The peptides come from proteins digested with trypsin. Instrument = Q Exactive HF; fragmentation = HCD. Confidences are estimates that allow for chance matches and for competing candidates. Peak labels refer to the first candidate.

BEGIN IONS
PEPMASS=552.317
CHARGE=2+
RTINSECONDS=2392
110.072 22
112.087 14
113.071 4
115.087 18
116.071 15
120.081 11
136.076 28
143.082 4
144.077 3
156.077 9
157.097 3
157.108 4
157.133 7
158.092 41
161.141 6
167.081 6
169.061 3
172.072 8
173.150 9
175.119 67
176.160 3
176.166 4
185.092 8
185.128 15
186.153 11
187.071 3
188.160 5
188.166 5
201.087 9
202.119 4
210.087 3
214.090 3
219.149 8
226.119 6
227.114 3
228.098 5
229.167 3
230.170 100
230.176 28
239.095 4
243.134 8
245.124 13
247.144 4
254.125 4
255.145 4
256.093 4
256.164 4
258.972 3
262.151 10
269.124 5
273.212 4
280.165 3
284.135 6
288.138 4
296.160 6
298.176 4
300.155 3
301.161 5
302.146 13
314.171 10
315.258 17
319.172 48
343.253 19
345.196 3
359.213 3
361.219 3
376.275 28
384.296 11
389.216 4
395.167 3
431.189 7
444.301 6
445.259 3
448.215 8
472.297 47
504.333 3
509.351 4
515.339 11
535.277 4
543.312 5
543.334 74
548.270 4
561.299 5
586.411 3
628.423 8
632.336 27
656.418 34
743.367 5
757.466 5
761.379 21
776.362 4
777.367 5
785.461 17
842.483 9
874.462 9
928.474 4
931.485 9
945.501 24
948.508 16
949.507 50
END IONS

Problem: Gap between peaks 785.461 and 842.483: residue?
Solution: A difference of 57.022 is observed; it matches glycine (G), residue mass 57.021.

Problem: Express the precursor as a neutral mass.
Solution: Mass (neutral) 1102.619 Da, computed as (m/z − 1.00728) × 2.

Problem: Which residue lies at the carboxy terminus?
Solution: Arginine, R.

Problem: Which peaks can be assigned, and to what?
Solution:
112.087 → imm. R-NH3
157.108 → y1-H2O+
157.133 → AI-CO internal
158.092 → y1-NH3+
169.061 → EG-H2O internal
175.119 → y1+
185.128 → AI internal
187.071 → EG internal
201.087 → EA internal
230.170 → tag ion
243.134 → IE internal
245.124 → y2-NH3+
262.151 → y2+
296.160 → EAI-H2O internal
300.155 → IEG internal
301.161 → y3-H2O+
302.146 → y3-NH3+
314.171 → EAI internal
315.258 → a1+
319.172 → y3+
343.253 → b1+
431.189 → y4-NH3+
444.301 → a2+
448.215 → y4+
472.297 → b2+
515.339 → a3+
543.312 → parent-H2O++
543.334 → b3+
561.299 → y5+
628.423 → a4+
632.336 → y6+
656.418 → b4+
743.367 → y7-H2O+
757.466 → a5+
761.379 → y7+
785.461 → b5+
842.483 → b6+

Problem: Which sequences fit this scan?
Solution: {"(tmt)-IEAIEGSR": 0.99}

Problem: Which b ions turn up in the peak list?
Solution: b1, b2, b3, b4, b5 and b6.